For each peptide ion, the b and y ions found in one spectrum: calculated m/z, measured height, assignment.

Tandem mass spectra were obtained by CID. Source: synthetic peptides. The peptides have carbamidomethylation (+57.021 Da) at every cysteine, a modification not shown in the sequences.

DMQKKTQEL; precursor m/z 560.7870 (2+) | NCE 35
- (247.075 12) b2
- (252.118 1) b4++
- (261.145 2) y2
- (316.165 1) b5++
- (375.133 8) b3
- (389.203 6) y3
- (437.753 16) y7++
- (490.251 3) y4
- (495.240 53) b8++
- (503.228 100) b4
- (503.273 100) y8++
- (618.346 23) y5
- (631.323 6) b5
- (732.371 6) b6
- (746.441 26) y6
- (860.429 11) b7
- (874.499 8) y7
- (989.472 2) b8
- (1005.540 1) y8

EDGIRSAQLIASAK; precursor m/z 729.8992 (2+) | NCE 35
- (218.150 1) y2
- (245.077 1) b2
- (302.098 1) b3
- (305.182 6) y3
- (365.180 1) b7++
- (365.727 1) y7++
- (376.219 9) y4
- (401.245 1) y8++
- (415.182 1) b4
- (429.209 1) b8++
- (485.751 5) b9++
- (489.303 4) y5
- (522.812 1) y10++
- (542.293 3) b10++
- (571.283 2) b5
- (577.812 1) b11++
- (579.354 1) y11++
- (602.387 3) y6
- (607.864 100) y12++
- (621.328 1) b12++
- (656.846 2) b13++
- (658.315 1) b6
- (665.378 11) y13++
- (729.353 1) b7
- (730.446 1) y7
- (801.483 2) y8
- (857.411 7) b8
- (888.515 4) y9
- (970.495 14) b9
- (1044.616 1) y10
- (1083.579 15) b10
- (1154.616 12) b11
- (1157.700 1) y11
- (1214.722 1) y12
- (1241.648 5) b12
- (1312.686 10) b13
- (1329.749 1) y13

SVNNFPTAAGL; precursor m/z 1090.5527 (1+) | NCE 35
- (331.198 1) y4
- (415.194 1) b4
- (432.245 1) y5
- (529.298 100) y6
- (562.262 10) b5
- (659.315 2) b6
- (676.366 15) y7
- (760.362 4) b7
- (790.409 4) y8
- (831.400 22) b8
- (902.437 47) b9
- (904.452 17) y9
- (959.458 11) b10
- (1003.521 1) y10

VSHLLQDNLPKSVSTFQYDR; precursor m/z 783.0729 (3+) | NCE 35
- (227.108 1) y3++
- (290.146 2) y2
- (291.138 1) y4++
- (324.167 11) b3
- (397.214 4) b7++
- (415.196 2) y6++
- (437.251 15) b4
- (453.209 6) y3
- (454.235 7) b8++
- (458.712 3) y7++
- (508.246 4) y8++
- (550.335 18) b5
- (551.762 6) y9++
- (559.304 4) b10++
- (581.268 11) y4
- (615.809 10) y10++
- (623.351 5) b11++
- (664.336 57) y11++
- (666.867 12) b12++
- (678.393 15) b6
- (716.401 25) b13++
- (728.336 15) y5
- (759.917 11) b14++
- (777.899 1) y13++
- (793.420 7) b7
- (810.441 4) b15++
- (829.384 9) y6
- (835.413 17) y14++
- (899.442 35) y15++
- (907.463 6) b8
- (916.416 34) y7
- (948.005 11) b17++
- (955.984 100) y16++
- (1015.484 9) y8
- (1020.547 27) b9
- (1029.536 6) b18++
- (1081.055 5) y18++
- (1087.050 10) b19++
- (1102.516 16) y9
- (1117.600 2) b10
- (1124.572 1) y19++
- (1230.611 3) y10
- (1245.695 1) b11
- (1327.664 12) y11
- (1332.727 1) b12
- (1431.795 1) b13
- (1518.828 1) b14
- (1669.818 1) y14
- (1766.944 1) b16

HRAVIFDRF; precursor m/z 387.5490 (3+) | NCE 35
- (147.587 8) b2++
- (161.597 1) y2++
- (166.086 3) y1
- (183.106 12) b3++
- (219.111 39) y3++
- (232.640 39) b4++
- (289.182 45) b5++
- (292.645 17) y4++
- (294.167 4) b2
- (322.187 19) y2
- (349.187 9) y5++
- (362.716 12) b6++
- (398.721 1) y6++
- (420.230 22) b7++
- (434.240 1) y7++
- (437.214 42) y3
- (464.273 58) b4
- (498.280 12) b8++
- (512.290 14) y8++
- (577.357 21) b5
- (584.283 100) y4
- (697.367 12) y5
- (724.425 1) b6
- (796.435 1) y6
- (839.452 1) b7
- (867.472 1) y7

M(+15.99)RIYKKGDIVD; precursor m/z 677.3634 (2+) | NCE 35
- (233.113 1) y2
- (304.144 2) b2
- (346.197 2) y3
- (417.228 1) b3
- (418.744 2) b6++
- (447.255 1) b7++
- (461.224 4) y4
- (469.253 1) y8++
- (504.768 7) b8++
- (518.246 2) y5
- (561.310 38) b9++
- (580.291 8) b4
- (603.846 2) y10++
- (610.845 100) b10++
- (708.386 8) b5
- (774.436 2) y7
- (836.481 12) b6
- (893.503 4) b7
- (937.499 2) y8
- (1008.530 6) b8
- (1050.583 2) y9
- (1121.614 1) b9
- (1206.684 1) y10

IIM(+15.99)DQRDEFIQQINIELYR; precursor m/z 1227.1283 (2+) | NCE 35
- (374.211 1) b3
- (451.266 6) y3
- (489.238 1) b4
- (580.309 3) y4
- (588.822 1) y9++
- (617.296 1) b5
- (639.313 1) b10++
- (645.364 1) y10++
- (693.393 2) y5
- (703.343 1) b11++
- (767.372 1) b12++
- (773.397 1) b6
- (783.420 1) y12++
- (807.436 5) y6
- (823.914 1) b13++
- (880.935 1) b14++
- (888.424 10) b7
- (918.984 3) y14++
- (920.520 4) y7
- (937.477 1) b15++
- (983.013 100) y15++
- (1017.467 7) b8
- (1040.526 5) y16++
- (1048.579 5) y8
- (1058.541 1) b17++
- (1114.044 1) y17++
- (1140.073 1) b18++
- (1164.535 3) b9
- (1170.586 1) y18++
- (1176.637 7) y9
- (1277.620 3) b10
- (1289.721 4) y10
- (1405.678 2) b11
- (1436.790 14) y11
- (1533.737 1) b12
- (1565.832 24) y12
- (1646.821 3) b13
- (1680.859 6) y13
- (1760.864 1) b14
- (1873.948 1) b15

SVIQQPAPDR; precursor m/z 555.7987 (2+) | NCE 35
- (175.119 22) y1
- (187.108 13) b2
- (278.148 4) y5++
- (290.146 2) y2
- (300.192 23) b3
- (342.177 3) y6++
- (387.199 66) y3
- (406.206 21) y7++
- (428.250 27) b4
- (458.236 12) y4
- (462.749 100) y8++
- (512.283 2) y9++
- (555.289 1) y5
- (653.362 5) b6
- (683.347 67) y6
- (724.399 28) b7
- (811.406 39) y7
- (821.452 1) b8
- (924.490 19) y8
- (936.479 4) b9
- (1023.558 1) y9

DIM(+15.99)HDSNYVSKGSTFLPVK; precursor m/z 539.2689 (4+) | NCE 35
- (172.121 1) y3++
- (228.663 11) y4++
- (229.118 11) b2
- (246.181 2) y2
- (257.110 1) b4++
- (302.197 5) y5++
- (314.623 3) b5++
- (326.199 2) y9+++
- (343.234 26) y3
- (352.721 3) y6++
- (355.210 1) y10+++
- (358.139 4) b6++
- (376.154 3) b3
- (388.233 8) y11+++
- (415.161 22) b7++
- (436.196 3) b11+++
- (442.587 21) y12+++
- (455.203 5) b12+++
- (456.318 14) y4
- (480.601 7) y13+++
- (488.795 14) y9++
- (496.693 78) b8++
- (509.612 4) y14+++
- (513.213 9) b4
- (532.311 60) y10++
- (546.227 3) b9++
- (566.919 1) b15+++
- (581.845 100) y11++
- (593.641 4) y16+++
- (603.386 8) y5
- (604.614 16) b16+++
- (628.240 4) b5
- (636.965 26) b17+++
- (663.377 56) y12++
- (669.988 4) b18+++
- (680.347 6) y18+++
- (682.301 4) b12++
- (715.272 8) b6
- (720.398 8) y13++
- (725.817 8) b13++
- (776.341 8) b14++
- (791.466 1) y7
- (821.428 1) y15++
- (829.315 18) b7
- (848.488 3) y8
- (849.875 23) b15++
- (889.957 1) y16++
- (906.417 4) b16++
- (963.475 1) y17++
- (976.583 1) y9
- (992.378 10) b8
- (1063.615 1) y10
- (1091.446 1) b9
- (1162.683 1) y11
- (1178.478 1) b10

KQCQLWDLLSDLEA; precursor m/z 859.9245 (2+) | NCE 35
- (257.161 1) b2
- (332.182 3) y3
- (417.191 4) b3
- (447.209 3) y4
- (480.224 1) b7++
- (534.241 15) y5
- (536.766 1) b8++
- (545.250 5) b4
- (593.308 5) b9++
- (636.824 4) b10++
- (647.325 15) y6
- (658.334 28) b5
- (694.337 40) b11++
- (750.879 56) b12++
- (760.409 18) y7
- (815.401 100) b13++
- (844.413 42) b6
- (875.436 4) y8
- (959.440 21) b7
- (1061.515 15) y9
- (1072.524 37) b8
- (1174.599 5) y10
- (1185.609 83) b9
- (1272.641 16) b10
- (1302.658 1) y11
- (1387.667 13) b11
- (1462.688 2) y12
- (1500.752 18) b12
- (1590.747 1) y13

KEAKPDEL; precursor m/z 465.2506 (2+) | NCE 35
- (132.102 1) y1
- (229.142 1) b4++
- (258.145 3) b2
- (261.145 5) y2
- (301.163 1) y5++
- (329.182 9) b3
- (335.182 6) b6++
- (336.682 2) y6++
- (376.171 2) y3
- (399.703 39) b7++
- (401.203 2) y7++
- (457.277 100) b4
- (473.224 25) y4
- (554.330 4) b5
- (601.319 8) y5
- (669.357 24) b6
- (672.356 48) y6
- (798.399 3) b7
- (801.399 75) y7